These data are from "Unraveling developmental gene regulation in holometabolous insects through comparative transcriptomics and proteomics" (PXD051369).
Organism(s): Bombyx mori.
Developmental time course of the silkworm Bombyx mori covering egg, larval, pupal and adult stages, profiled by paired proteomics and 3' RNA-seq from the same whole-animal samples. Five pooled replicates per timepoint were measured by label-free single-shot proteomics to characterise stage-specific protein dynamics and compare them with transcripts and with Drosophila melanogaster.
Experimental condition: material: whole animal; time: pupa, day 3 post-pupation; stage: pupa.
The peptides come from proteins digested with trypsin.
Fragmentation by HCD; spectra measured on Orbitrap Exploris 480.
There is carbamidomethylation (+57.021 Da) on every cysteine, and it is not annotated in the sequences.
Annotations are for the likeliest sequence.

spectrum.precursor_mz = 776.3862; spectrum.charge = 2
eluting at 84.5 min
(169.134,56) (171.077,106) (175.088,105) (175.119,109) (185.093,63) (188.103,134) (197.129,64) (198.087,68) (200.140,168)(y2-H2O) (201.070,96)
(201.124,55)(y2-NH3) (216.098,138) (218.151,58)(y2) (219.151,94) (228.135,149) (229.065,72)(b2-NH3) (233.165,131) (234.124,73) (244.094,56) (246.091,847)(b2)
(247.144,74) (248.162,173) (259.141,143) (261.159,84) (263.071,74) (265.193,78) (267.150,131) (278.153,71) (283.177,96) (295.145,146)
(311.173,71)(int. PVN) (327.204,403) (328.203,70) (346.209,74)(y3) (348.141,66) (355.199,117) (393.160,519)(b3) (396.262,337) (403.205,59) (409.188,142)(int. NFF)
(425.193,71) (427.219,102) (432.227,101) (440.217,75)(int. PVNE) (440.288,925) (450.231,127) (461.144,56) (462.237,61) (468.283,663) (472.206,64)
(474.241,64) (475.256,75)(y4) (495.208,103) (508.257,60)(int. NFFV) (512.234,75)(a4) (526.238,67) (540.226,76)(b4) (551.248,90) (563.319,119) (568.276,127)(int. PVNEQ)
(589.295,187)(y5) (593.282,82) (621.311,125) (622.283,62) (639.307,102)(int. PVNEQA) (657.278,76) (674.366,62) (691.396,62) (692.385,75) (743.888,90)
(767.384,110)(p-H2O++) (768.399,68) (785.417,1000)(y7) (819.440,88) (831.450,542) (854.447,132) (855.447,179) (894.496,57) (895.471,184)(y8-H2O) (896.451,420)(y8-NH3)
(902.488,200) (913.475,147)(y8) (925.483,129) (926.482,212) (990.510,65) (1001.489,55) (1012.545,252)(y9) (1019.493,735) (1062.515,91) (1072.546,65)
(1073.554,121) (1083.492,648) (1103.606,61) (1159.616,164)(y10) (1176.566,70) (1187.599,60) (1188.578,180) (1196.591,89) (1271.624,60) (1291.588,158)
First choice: MNFFVQPVNEQAK - 0.99
PTMs: none
Theoretical neutral mass: 1550.7551 Da
Mass error: +1.7 ppm
Intensity explained: 32%
Cleavages seen: 9 of 12
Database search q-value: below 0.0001
Source protein: Laminin subunit alpha (A0A8R2LYW9)
Organism: Bombyx mori
Order not fixed by the main ion series: M1-N2, P7-V8, A12-K13